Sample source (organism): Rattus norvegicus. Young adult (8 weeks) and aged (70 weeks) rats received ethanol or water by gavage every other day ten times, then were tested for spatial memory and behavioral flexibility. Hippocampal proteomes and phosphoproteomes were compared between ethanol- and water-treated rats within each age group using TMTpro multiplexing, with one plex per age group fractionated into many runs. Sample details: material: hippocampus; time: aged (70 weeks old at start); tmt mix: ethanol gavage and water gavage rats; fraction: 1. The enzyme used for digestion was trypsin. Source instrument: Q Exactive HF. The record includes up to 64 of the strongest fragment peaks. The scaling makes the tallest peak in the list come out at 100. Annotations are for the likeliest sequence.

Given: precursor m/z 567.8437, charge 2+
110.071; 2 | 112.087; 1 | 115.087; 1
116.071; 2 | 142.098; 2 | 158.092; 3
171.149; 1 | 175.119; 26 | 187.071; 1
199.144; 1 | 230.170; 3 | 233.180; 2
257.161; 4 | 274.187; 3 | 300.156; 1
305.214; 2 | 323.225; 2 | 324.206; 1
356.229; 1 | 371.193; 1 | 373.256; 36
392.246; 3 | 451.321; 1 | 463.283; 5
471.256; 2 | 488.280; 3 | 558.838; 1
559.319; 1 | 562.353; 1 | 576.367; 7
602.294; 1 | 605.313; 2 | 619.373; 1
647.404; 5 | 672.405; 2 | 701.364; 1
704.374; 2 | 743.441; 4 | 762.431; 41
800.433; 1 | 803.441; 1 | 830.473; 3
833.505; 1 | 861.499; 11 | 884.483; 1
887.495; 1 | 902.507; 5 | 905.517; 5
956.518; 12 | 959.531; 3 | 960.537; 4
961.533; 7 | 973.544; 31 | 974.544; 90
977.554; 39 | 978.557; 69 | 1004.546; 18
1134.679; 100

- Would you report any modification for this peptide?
  Yes, record a TMTpro tag on the N-terminus.

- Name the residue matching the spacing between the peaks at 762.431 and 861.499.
  The distance between the peaks is 99.068, which fits the residue mass of valine (V), 99.068.

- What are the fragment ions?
  175.12 [y1] | 274.19 [y2] | 373.26 [y3] | 488.28 [y4] | 559.32 [y5] | 672.41 [y6] | 743.44 [y7] | 392.25 [b1] | 463.28 [b2] | 576.37 [b3] | 647.40 [b4] | 762.43 [b5] | 861.50 [b6] | 158.09 [y1-NH3] | 257.16 [y2-NH3] | 356.23 [y3-NH3] | 471.26 [y4-NH3] | 833.51 [a6] | 558.84 [p-H2O(2+)] | 1134.68 [p] | 300.16 [int(LAD)] | 371.19 [int(ALAD)] | 112.09 [immonium R-NH3] | 305.21 [whole tag]

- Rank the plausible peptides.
  [TMTpro]-SALADVVR [secure]

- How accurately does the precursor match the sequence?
  From the calculated m/z, 567.8437, an error of -0.1 ppm follows.

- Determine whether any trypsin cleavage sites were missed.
  The peptide contains none.